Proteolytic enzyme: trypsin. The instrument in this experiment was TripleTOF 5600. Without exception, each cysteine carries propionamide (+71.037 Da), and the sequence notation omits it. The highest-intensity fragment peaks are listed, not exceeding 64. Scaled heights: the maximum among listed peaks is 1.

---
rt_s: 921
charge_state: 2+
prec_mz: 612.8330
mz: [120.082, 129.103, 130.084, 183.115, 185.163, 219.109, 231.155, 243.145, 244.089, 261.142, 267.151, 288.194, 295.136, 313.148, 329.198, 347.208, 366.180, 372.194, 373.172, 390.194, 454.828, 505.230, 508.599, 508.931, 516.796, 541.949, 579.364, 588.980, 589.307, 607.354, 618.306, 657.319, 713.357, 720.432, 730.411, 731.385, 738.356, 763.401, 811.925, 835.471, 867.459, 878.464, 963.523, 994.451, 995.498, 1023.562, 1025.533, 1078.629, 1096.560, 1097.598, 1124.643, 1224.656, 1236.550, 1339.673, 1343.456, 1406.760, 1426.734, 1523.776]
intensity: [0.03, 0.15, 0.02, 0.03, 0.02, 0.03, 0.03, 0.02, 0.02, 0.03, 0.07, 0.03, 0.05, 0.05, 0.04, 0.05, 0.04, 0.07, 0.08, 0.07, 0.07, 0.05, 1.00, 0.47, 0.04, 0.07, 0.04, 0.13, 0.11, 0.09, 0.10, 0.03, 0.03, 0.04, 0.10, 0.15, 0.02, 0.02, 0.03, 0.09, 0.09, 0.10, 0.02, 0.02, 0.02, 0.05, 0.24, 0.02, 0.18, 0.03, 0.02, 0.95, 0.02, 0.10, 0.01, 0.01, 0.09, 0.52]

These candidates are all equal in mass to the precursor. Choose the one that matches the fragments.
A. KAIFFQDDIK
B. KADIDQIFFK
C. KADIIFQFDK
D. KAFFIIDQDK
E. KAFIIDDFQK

D, peptide KAFFIIDQDK.

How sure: 99%
Annotation: 390.19 is y3 +QDK; 505.23 is y4 +D; 618.31 is y5 +I; 731.39 is y6 +I; 878.46 is y7 +F; 1025.53 is y8 +F; 1096.56 is y9 +A; 347.21 is b3 +KAF; 607.35 is b5 +FI; 720.43 is b6 +I; 835.47 is b7 +D; 963.52 is b8 +Q; 129.10 is y1-H2O; 130.08 is y1-NH3; 372.19 is y3-H2O; 373.17 is y3-NH3; 183.12 is b2-NH3; 329.20 is b3-H2O; 579.36 is a5; 1224.66 is p; 366.18 is internal-AFF; 120.08 is imm. F